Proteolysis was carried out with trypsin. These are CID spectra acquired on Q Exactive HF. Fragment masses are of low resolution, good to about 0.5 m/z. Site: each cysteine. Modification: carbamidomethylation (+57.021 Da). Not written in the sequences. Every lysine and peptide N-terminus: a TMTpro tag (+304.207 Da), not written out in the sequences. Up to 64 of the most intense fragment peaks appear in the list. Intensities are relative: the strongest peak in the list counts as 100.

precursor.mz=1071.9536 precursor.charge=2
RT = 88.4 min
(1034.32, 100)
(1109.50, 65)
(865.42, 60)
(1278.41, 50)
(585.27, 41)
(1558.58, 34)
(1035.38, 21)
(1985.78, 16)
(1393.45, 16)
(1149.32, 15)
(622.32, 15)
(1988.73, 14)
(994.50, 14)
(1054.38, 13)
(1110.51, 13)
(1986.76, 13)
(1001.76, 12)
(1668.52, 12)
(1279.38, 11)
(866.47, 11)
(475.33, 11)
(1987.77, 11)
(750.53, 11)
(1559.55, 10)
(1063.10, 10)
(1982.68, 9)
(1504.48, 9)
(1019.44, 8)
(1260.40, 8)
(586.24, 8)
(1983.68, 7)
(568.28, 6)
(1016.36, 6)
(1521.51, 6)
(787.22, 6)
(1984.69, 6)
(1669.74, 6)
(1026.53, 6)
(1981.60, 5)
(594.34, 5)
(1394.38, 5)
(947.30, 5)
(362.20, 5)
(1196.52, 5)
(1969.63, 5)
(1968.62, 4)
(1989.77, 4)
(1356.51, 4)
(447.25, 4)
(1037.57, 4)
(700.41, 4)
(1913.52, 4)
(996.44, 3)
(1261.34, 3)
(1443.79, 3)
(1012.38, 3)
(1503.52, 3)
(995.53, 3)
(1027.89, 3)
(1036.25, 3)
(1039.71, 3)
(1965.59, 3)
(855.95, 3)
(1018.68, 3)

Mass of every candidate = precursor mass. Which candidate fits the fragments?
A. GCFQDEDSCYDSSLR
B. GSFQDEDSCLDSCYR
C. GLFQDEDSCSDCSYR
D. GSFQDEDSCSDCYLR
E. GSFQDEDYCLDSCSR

The answer is C. Looking at matched b and y ions, we get 2 for A, 6 for B, 22 for C, 2 for D and 2 for E.

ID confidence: 99%
Assignments:
b1: 362.20
a2: 447.25
b2: 475.33
y4-NH3: 568.28
y4: 585.27
y4 isotope: 586.24
a3: 594.34
b3: 622.32
y5: 700.41
b4: 750.53
y6: 787.22
b5: 865.42
b5 isotope: 866.47
y7: 947.30
b6: 994.50
b6 isotope: 995.53
y8-H2O: 1016.36
y8: 1034.32
y8 isotope: 1035.38
prec-H2O++: 1063.10
b7: 1109.50
b7 isotope: 1110.51
y9: 1149.32
b8: 1196.52
y10-H2O: 1260.40
y10: 1278.41
y10 isotope: 1279.38
b9: 1356.51
y11: 1393.45
y11 isotope: 1394.38
b10: 1443.79
y12-H2O: 1503.52
y12-NH3: 1504.48
y12: 1521.51
b11: 1558.58
b11 isotope: 1559.55
y13: 1668.52
b14: 1968.62
b14 isotope: 1969.63